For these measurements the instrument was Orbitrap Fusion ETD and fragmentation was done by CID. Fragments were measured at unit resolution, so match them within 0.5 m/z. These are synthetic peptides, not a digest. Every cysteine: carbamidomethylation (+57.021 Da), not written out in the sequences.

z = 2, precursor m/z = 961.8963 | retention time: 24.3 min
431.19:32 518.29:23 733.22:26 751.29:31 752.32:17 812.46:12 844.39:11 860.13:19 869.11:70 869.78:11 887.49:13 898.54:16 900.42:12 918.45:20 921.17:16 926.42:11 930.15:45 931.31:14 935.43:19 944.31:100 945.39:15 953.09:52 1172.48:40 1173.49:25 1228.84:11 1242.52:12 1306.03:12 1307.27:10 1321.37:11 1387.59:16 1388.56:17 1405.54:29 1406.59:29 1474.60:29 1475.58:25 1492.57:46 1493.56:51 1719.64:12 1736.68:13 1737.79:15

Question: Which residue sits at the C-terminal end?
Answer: Alanine, i.e. A.

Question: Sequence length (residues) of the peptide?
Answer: 18 residues long.

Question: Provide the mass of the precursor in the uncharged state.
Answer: Taking the proton mass 1.00728 off the m/z and then multiplying by 2 gives 1921.778 Da.

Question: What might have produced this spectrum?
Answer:
#1 EHGPNTDPSGSYYSPM[+15.9949]PA | 99%

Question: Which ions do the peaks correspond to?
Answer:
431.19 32 y4
518.29 23 y5 or b5-NH3
733.22 26 b7-H2O
751.29 31 b7
752.32 17 b7+i
812.46 12 none
844.39 11 y7
860.13 19 none
869.11 70 b16^2
869.78 11 none
887.49 13 none
898.54 16 none
900.42 12 none
918.45 20 b9-NH3
921.17 16 none
926.42 11 none
930.15 45 none
931.31 14 none
935.43 19 b9
944.31 100 none
945.39 15 none
953.09 52 parent-H2O^2
1172.48 40 y11
1173.49 25 y11+i
1228.84 11 none
1242.52 12 b12
1306.03 12 none
1307.27 10 none
1321.37 11 none
1387.59 16 b13-H2O
1388.56 17 y13
1405.54 29 b13
1406.59 29 b13+i
1474.60 29 b14-H2O
1475.58 25 none
1492.57 46 b14
1493.56 51 b14+i
1719.64 12 b16-NH3
1736.68 13 b16
1737.79 15 b16+i

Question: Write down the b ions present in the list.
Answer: b7, b9, b12, b13, b14 and b16.

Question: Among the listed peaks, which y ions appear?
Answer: y4, y7, y11 and y13.

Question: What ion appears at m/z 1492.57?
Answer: At m/z 1492.57: b14, corresponding to the first 14 residues (EHGPNTDPSGSYYS), charge 1+.